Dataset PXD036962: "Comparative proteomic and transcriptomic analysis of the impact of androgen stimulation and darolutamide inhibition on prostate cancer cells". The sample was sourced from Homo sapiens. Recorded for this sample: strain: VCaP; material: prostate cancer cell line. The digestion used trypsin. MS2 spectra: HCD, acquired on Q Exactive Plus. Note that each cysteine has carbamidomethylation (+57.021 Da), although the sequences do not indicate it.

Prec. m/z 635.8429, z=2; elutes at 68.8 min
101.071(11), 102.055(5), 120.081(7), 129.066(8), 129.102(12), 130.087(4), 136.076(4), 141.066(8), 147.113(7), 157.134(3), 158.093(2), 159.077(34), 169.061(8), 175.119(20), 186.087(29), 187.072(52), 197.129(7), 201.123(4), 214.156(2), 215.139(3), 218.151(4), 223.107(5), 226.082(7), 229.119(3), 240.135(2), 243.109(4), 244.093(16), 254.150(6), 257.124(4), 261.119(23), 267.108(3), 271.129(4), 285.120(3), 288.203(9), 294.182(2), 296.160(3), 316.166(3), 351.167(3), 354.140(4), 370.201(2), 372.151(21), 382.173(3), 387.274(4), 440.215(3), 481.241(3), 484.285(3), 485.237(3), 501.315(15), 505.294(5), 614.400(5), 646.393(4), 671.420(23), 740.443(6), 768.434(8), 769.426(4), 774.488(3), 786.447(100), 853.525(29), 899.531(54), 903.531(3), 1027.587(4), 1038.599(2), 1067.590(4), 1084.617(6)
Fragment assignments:
101.07 → immonium Q
129.07 → internal-AG
158.09 → y1-NH3
159.08 → a2
169.06 → b2-H2O
175.12 → y1
186.09 → internal-GQ
187.07 → b2
201.12 → internal-IS[Formyl]-CO
226.08 → b3-H2O
229.12 → internal-IS[Formyl]
244.09 → b3
257.12 → internal-AGQ
288.20 → y2
354.14 → b4-H2O
372.15 → b4
387.27 → y3
484.29 → y4-NH3
485.24 → b5
501.32 → y4
505.29 → y9-H2O++
614.40 → y5
671.42 → y6
768.43 → y7-H2O
769.43 → y7-NH3
786.45 → y7
899.53 → y8
1027.59 → y9
1067.59 → y10-NH3
1084.62 → y10
Best hit: DAGQIS[Formyl]GLNVLR (90%)
Chemical formula: C53H91N17O19 | Mass error: +2.8 ppm | Matched intensity: 71% | Cleavages seen: 10 of 11 | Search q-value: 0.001 | Protein match: Stress-70 protein, mitochondrial (HSPA9, P38646) | Protein's organism: Homo sapiens | Residues the ladder does not order: D1-A2